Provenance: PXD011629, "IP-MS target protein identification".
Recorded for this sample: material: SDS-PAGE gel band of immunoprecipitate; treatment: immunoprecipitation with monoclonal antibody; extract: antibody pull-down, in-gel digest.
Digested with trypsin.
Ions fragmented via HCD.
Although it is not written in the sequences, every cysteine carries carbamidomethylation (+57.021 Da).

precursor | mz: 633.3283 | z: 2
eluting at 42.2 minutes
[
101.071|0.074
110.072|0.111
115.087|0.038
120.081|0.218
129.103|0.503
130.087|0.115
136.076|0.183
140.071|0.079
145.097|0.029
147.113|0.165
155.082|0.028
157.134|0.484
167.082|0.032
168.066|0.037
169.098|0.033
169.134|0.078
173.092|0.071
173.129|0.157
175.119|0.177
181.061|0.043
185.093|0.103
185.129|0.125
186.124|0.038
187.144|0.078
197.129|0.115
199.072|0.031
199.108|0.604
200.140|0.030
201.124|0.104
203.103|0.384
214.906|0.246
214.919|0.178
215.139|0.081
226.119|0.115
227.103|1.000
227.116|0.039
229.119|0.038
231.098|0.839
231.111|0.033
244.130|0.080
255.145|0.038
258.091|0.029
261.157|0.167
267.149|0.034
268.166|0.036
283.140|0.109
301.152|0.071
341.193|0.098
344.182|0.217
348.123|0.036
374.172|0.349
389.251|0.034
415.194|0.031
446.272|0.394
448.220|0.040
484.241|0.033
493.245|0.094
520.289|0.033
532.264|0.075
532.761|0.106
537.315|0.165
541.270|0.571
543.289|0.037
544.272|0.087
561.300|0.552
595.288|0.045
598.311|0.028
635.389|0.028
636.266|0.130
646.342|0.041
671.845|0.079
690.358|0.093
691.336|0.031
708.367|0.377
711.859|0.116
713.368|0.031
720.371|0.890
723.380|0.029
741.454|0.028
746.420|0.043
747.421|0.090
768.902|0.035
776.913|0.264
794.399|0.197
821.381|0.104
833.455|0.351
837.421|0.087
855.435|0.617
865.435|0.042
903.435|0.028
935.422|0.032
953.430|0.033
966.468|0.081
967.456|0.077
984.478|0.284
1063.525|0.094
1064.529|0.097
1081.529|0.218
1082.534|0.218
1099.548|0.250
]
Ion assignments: immonium F = 120.08, y1-H2O = 129.10, y1-NH3 = 130.09, y1 = 147.11, a2 = 157.13, b2 = 185.13, y2-NH3 = 244.13, y2 = 261.16, int N(+0.98)GK = 301.15, int PEF = 374.17, y3 = 389.25, int N(+0.98)GKN = 415.19, y4 = 446.27, int FN(+0.98)GK = 448.22, y9-H2O(2+) = 532.26, y9-NH3(2+) = 532.76, y9(2+) = 541.27, y5-NH3 = 544.27, y5 = 561.30, int PEFFN(+0.98) = 636.27, y6-NH3 = 691.34, y6 = 708.37, y7 = 855.44, y8-H2O = 966.47, y8-NH3 = 967.46, y8 = 984.48, y9-H2O = 1063.53, y9-H2O+i = 1064.53, y9 = 1081.53, y9+i = 1082.53
Rank 1: ALPEFFN(+0.98)GKNK
P(correct): 99%
Molecular formula: C59H88N14O17
Precursor mass error: -2.5 ppm
Matched intensity: 41%
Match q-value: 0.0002